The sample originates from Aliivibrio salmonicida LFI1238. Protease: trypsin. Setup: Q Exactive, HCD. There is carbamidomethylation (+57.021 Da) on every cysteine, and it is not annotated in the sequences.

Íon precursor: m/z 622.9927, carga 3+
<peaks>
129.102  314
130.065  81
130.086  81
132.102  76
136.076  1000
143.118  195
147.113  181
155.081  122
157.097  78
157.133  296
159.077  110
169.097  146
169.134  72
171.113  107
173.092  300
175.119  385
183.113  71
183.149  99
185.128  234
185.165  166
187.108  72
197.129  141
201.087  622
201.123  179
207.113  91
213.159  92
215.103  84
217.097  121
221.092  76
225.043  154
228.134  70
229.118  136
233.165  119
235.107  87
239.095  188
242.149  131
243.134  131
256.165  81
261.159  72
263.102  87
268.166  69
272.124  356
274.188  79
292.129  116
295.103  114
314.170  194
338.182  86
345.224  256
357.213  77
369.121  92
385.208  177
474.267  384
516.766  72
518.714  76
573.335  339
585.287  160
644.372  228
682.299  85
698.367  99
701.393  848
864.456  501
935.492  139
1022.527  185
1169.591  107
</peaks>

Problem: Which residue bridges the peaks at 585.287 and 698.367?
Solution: The separation is 113.080, consistent with leucine or isoleucine (L/I) at residue mass 113.084.

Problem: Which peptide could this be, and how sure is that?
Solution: AEALAEIFSAYGAVEAVR (prob. 99%)

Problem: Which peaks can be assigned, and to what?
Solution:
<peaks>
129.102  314 ?
130.065  81 ?
130.086  81 ?
132.102  76 ?
136.076  1000 imm. Y
143.118  195 internal AV-CO
147.113  181 ?
155.081  122 ?
157.097  78 ?
157.133  296 internal AL-CO
159.077  110 internal SA
169.097  146 ?
169.134  72 ?
171.113  107 internal AV
173.092  300 a2
175.119  385 y1
183.113  71 ?
183.149  99 ?
185.128  234 internal AL
185.165  166 ?
187.108  72 ?
197.129  141 ?
201.087  622 b2
201.123  179 internal VE-CO
207.113  91 internal FS-CO
213.159  92 ?
215.103  84 ?
217.097  121 internal FS-H2O
221.092  76 internal YG
225.043  154 ?
228.134  70 internal GAV
229.118  136 internal VE
233.165  119 internal IF-CO
235.107  87 internal FS
239.095  188 ?
242.149  131 ?
243.134  131 internal EI
256.165  81 internal ALA
261.159  72 internal IF
263.102  87 ?
268.166  69 ?
272.124  356 b3
274.188  79 y2
292.129  116 internal AYG
295.103  114 ?
314.170  194 internal EAL
338.182  86 ?
345.224  256 y3
357.213  77 a4
369.121  92 ?
385.208  177 b4
474.267  384 y4
516.766  72 ?
518.714  76 ?
573.335  339 y5
585.287  160 b6
644.372  228 y6
682.299  85 ?
698.367  99 b7
701.393  848 y7
864.456  501 y8
935.492  139 y9
1022.527  185 y10
1169.591  107 y11
</peaks>

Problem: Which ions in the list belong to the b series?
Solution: b2, b3, b4, b6 and b7.

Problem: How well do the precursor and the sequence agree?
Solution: By calculation the m/z is 622.9914, which means an error of +2.1 ppm.

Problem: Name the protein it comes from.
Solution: Shikimate dehydrogenase (NADP(+)) (aroE, B6EP29), residues 156 to 173.

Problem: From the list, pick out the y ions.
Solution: y1, y2, y3, y4, y5, y6, y7, y8, y9, y10 and y11.